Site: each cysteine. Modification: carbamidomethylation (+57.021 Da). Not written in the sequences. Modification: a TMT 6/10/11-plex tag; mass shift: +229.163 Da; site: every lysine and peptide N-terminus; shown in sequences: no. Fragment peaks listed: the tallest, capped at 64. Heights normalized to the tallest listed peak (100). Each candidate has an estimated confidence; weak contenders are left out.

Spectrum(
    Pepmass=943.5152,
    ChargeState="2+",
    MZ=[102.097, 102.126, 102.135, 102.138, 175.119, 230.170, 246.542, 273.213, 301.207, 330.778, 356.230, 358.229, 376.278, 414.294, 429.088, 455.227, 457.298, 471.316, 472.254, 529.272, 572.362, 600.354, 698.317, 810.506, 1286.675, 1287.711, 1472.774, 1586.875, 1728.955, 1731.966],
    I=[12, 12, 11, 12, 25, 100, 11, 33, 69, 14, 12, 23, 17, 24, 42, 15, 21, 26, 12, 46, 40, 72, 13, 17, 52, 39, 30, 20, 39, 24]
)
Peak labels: y1 +R (175.119), y4 +PAE (472.254), y5 +G (529.272), y12 (1286.675), b1 +A (301.207), b2 +L (414.294), b3 +G (471.316), b4 +E (600.354), b6 +PI (810.506), y4-NH3 (455.227), y7-NH3 (698.317), a1 (273.213), a4 (572.362), cleaved tag (230.170)
Candidates, best first:
- ALGEPITLFGEGPAER: firm, 99%
Molecular formula: C82[13C]4H137N20[15N]O26; Precursor mass error: +0.5 ppm; Explained intensity: 62%; Cleavages seen: 8 of 15; Source protein: U4/U6 small nuclear ribonucleoprotein Prp4 (Prpf4, D4A7J8); Residues: 113-128; Taxon: Rattus norvegicus; Order taken from the database: P5-I6, T7-E11, P13-E15

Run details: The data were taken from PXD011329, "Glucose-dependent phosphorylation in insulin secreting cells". The sample was prepared from Rattus norvegicus. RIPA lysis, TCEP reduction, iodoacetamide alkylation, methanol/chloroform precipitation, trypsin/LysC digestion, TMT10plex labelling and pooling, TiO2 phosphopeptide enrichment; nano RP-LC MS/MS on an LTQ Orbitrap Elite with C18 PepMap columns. Sample details: strain: INS-1E; material: cell lysate; medium: Krebs-Ringer bicarbonate HEPES buffer; multiplexed conditions: high glucose 16.7 mM and low glucose 2.5 mM at 5, 30 and 60 min. Protease used: trypsin. Instrument of acquisition: LTQ Orbitrap Elite.